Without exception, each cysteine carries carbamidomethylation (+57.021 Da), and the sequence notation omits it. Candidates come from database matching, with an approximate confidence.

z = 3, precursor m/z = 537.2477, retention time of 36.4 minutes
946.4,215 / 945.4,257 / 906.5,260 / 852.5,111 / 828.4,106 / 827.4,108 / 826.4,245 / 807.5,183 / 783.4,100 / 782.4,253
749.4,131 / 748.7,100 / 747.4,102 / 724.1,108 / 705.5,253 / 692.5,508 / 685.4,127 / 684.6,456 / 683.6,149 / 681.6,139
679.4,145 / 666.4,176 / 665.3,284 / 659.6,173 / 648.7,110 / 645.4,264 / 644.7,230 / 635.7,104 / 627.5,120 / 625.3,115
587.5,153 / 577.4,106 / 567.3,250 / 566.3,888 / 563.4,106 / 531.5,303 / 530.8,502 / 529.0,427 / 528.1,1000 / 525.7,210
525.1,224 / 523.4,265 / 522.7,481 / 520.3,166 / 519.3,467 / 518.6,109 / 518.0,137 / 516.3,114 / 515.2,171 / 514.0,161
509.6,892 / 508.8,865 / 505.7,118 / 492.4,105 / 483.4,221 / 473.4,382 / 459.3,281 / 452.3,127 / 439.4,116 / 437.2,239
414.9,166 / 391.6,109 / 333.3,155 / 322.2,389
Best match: YERFGEYVEDFR, 99%
Chemical formula: C74H100N18O23
Precursor mass error: +0.2 ppm
Matched intensity: 29%
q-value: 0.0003
Specificity: one end was not made by the enzyme
Stretches of unproven order: R3-E6, F11-R12
Matched peaks: y2 = 322.2, b6^2 = 391.6, y6^2 = 414.9, y3 = 437.2, b7^2 = 473.4, b8^2 = 522.7, y4 = 566.3, y4 iso1 = 567.3, b9^2 = 587.5, a5 = 625.3, b10^2 = 644.7, y10^2 = 659.6, y5 = 665.3, y11^2 = 724.1, b6 = 782.4, b6 iso1 = 783.4, b7 = 945.4

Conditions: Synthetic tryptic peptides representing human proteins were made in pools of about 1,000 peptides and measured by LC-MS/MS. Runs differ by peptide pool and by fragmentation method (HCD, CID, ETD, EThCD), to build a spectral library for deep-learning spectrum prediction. Sample details: run type: standard; material: synthetic tryptic peptide pool. Data were collected with CID fragmentation on Orbitrap Fusion ETD. The fragment scans are low resolution (about ±0.5 m/z). Sample: chemically synthesised peptides.